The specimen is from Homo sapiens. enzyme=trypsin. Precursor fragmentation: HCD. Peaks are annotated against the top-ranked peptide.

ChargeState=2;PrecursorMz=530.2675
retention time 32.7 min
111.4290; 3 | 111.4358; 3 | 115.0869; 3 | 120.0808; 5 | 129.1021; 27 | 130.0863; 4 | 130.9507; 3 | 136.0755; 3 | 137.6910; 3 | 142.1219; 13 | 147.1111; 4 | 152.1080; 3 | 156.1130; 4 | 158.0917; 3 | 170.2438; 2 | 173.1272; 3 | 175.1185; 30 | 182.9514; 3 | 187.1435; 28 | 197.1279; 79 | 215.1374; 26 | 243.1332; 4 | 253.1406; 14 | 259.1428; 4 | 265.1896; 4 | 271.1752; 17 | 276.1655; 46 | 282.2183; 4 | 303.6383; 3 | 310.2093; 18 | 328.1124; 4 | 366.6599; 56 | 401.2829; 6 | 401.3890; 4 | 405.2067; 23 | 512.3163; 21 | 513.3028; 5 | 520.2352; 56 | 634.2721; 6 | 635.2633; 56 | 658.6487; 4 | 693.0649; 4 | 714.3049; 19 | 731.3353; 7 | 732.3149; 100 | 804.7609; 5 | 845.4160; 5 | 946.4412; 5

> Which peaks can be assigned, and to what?
m/z 175.1185: y1 +R
m/z 276.1655: y2 +T
m/z 405.2067: y3 +E
m/z 520.2352: y4 +D
m/z 635.2633: y5 +N[Deamidated]
m/z 732.3149: y6 +P
m/z 366.6599: y6++
m/z 946.4412: y8 +TL
m/z 215.1374: b2 +IT
m/z 158.0917: y1-NH3
m/z 259.1428: y2-NH3
m/z 714.3049: y6-H2O
m/z 197.1279: b2-H2O
m/z 310.2093: b3-H2O
m/z 187.1435: a2
m/z 328.1124: internal PN[Deamidated]D

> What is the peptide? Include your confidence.
ITLPN[Deamidated]DETR (secure)

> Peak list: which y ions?
y1, y2, y3, y4, y5, y6 and y8.

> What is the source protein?
Ubiquitin conjugation factor E4 B (UBE4B, O95155), residues 718 to 726.

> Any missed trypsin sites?
There are none.

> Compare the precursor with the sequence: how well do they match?
Calc. m/z 530.2695, error -3.7 ppm.